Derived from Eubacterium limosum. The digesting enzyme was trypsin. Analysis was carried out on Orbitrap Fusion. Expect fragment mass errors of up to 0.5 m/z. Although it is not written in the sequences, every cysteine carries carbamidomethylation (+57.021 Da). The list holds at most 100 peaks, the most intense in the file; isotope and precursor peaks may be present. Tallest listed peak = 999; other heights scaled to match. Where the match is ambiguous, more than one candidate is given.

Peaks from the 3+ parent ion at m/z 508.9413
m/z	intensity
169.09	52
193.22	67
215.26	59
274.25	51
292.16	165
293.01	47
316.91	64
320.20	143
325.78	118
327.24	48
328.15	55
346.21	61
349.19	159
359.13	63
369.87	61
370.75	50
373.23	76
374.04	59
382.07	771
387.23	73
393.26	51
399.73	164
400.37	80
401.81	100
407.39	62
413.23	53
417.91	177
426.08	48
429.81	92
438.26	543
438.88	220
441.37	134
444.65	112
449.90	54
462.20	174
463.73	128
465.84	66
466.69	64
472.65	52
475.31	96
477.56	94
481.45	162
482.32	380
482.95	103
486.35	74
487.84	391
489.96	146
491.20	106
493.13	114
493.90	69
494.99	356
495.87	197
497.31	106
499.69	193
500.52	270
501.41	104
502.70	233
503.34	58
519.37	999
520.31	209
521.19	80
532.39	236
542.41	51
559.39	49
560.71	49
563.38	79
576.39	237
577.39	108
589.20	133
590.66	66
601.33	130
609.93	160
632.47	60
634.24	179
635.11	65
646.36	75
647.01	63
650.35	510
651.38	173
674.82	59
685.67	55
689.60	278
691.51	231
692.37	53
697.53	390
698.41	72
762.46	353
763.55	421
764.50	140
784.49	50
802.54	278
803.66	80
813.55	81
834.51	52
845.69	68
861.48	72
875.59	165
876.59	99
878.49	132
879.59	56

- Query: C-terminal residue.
  That is lysine (K).

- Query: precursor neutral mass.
  1523.802 Da, i.e. (m/z − 1.00728) × 3.

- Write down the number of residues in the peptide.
  14 residues in total.

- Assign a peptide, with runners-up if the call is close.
  KYTANLALMGIDSK
Match confidence: 99%
Other candidates: none

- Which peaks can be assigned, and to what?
  b2-18 274.25
b2 292.16
y3 349.19
b7^2 or y7^2 382.07
b3 393.26
y8^2 417.91
b8^2 438.26
y4 462.20
b9-18^2 494.99
y5 519.37
y5 iso1 520.31
b10^2 532.39
b11^2 589.20
y6 650.35
y6 iso1 651.38
b6 691.51
b6 iso1 692.37
b7 762.46
y7 763.55
y7 iso1 764.50
y8 834.51
b8 875.59
b8 iso1 876.59

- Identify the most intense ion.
  m/z 519.37 is labelled y5, which refers to the last 5 residues (GIDSK), charge 1+.

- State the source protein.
  Uncharacterized protein (PTZ04_10805, A0ABT5UP76), residues 325 to 338 (other genes whose proteins hold it: 2).

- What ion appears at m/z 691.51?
  m/z 691.51 corresponds to b6, i.e. the first 6 residues (KYTANL), charge 1+.